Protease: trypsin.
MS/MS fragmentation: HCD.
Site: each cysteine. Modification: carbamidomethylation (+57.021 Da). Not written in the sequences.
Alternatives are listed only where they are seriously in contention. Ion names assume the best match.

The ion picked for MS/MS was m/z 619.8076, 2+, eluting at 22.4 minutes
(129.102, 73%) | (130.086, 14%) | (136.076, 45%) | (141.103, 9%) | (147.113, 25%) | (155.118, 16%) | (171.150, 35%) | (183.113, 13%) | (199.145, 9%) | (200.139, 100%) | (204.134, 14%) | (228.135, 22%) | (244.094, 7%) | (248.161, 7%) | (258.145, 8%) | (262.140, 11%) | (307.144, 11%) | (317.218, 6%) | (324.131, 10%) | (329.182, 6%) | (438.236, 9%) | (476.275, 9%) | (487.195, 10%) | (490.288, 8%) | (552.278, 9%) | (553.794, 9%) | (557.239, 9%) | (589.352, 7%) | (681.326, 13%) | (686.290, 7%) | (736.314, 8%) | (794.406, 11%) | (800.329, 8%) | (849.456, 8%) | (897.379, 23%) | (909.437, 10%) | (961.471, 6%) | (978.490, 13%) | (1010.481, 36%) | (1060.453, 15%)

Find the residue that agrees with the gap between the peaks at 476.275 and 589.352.
The two peaks differ by 113.077; this matches leucine or isoleucine (L/I), residue mass 113.084.

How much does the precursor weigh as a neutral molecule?
Taking the proton mass 1.00728 off the m/z and then multiplying by 2 gives 1237.601 Da.

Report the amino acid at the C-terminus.
Lysine, symbol K.

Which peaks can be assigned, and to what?
y1 +K at 147.113 | y2 +D at 262.140 | y4 +TI at 476.275 | y5 +L at 589.352 | b5 at 487.195 | y1-H2O at 129.102 | y1-NH3 at 130.086 | immonium Y at 136.076

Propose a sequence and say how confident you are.
GSNNNYLTIDK (good)
Further peaks fit a co-eluting peptide: NITDIENYQK, 2+, precursor 619.31. Ions: b2 at 228.135 | b3 at 329.182 | y3 at 438.236 | y4 at 552.278 | y5 at 681.326 | y6 at 794.406 | y7 at 909.437 | y8 at 1010.481